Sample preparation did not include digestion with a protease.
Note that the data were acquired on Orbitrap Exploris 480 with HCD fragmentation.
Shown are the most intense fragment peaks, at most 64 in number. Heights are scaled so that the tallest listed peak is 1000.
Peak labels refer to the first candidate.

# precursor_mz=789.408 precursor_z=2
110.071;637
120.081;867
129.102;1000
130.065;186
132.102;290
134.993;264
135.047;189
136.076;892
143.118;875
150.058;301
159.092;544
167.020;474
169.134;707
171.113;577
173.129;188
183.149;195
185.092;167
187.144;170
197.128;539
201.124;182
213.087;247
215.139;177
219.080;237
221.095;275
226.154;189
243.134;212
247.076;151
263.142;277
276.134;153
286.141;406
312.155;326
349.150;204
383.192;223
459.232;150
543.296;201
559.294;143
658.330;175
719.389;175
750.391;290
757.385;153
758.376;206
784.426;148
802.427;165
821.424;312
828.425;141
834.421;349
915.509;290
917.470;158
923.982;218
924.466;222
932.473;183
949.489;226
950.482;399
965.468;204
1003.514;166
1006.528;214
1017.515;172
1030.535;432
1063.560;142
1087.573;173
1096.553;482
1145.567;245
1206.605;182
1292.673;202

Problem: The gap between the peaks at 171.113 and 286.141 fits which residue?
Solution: The difference is 115.028, which corresponds to aspartate (D), residue mass 115.027.

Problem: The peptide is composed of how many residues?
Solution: Number of residues: 14.

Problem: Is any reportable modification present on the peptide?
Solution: No modification to report.

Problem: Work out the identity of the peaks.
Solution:
- 132.102: y1
- 263.142: y2
- 750.391: y6
- 821.424: y7
- 949.489: y8
- 1096.553: y9
- 1292.673: y11
- 171.113: b2
- 286.141: b3
- 383.192: b4
- 757.385: b7
- 828.425: b8
- 1087.573: b10
- 658.330: b12²⁺
- 143.118: a2
- 312.155: internal VDP
- 543.296: internal PVFQA
- 120.081: F immonium

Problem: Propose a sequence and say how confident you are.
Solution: AVDPVFQAKMLDML
Conf.: 0.99

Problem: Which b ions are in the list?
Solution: b2, b3, b4, b7, b8, b10 and b12.

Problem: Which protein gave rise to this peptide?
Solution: 26S proteasome non-ATPase regulatory subunit 14 (PSMD14, O00487, Homo sapiens), residues 86 to 99.